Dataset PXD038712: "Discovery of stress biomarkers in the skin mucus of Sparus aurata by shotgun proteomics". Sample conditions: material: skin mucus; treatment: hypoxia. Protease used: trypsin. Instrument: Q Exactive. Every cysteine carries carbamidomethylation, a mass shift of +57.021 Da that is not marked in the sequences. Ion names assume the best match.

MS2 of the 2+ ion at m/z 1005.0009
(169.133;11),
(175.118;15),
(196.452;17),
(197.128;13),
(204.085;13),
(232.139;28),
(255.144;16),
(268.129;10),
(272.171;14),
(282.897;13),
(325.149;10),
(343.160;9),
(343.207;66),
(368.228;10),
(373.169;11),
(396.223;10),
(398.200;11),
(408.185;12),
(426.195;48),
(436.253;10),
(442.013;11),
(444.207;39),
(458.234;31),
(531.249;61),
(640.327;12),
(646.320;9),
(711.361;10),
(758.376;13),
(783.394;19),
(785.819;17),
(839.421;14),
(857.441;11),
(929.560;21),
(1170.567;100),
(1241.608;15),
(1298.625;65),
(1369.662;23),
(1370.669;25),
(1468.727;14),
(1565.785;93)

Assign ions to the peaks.
1170.57 y11
1565.79 y16
1298.63 y13
531.25 y5
426.20 b5-H2O
444.21 b5
232.14 y2
1370.67 y14 isotope
1369.66 y14
783.39 y16 2+
175.12 y1
1241.61 y12
839.42 b10
1468.73 y15
197.13 internal PV
758.38 y7
640.33 b7
169.13 internal PV-CO
857.44 y8
373.17 b4
268.13 b3-H2O
396.22 internal PVAGA
711.36 b8
343.16 internal PSSA

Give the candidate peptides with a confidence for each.
TPSSAPVAGAPSEVVQPSDGR [firm]